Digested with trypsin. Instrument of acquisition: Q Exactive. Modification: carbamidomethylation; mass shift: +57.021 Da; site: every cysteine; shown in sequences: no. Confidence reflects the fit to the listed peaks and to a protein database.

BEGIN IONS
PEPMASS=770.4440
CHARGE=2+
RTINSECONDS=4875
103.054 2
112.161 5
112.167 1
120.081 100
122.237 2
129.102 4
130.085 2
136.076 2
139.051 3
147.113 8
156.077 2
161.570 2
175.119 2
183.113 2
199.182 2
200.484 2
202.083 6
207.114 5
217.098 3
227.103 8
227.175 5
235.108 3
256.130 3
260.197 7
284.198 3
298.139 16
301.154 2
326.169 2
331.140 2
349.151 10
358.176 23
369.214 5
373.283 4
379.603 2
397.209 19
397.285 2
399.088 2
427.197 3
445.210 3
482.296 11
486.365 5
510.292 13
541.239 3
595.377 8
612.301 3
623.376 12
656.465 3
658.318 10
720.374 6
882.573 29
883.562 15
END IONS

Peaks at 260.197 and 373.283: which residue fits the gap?
Here the gap is 113.086, a match for leucine or isoleucine (L/I) with its residue mass of 113.084.

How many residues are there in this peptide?
The peptide is 14 residues long.

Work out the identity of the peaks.
120.081,immonium F
129.102,y1-H2O
130.085,y1-NH3
147.113,y1
183.113,a2
199.182,LL-CO internal
202.083,SN internal
207.114,FS-CO internal
217.098,FS-H2O internal
227.103,PE internal
227.175,LL internal
235.108,FS internal
260.197,y2
284.198,AVL internal
298.139,PEA internal
326.169,VPE internal
331.140,FSN-H2O internal
349.151,FSN internal
358.176,b3
373.283,y3
397.209,VPEA internal
427.197,b4-H2O
445.210,b4
486.365,y4
510.292,PEAVL internal
541.239,b5-H2O
623.376,PEAVLL internal
656.465,y6
658.318,b6
882.573,y8

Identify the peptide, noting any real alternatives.
(pyro)-QVFSNVPEAVLLLK, 0.99

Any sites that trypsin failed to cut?
It has none.

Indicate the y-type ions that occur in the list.
y1, y2, y3, y4, y6 and y8.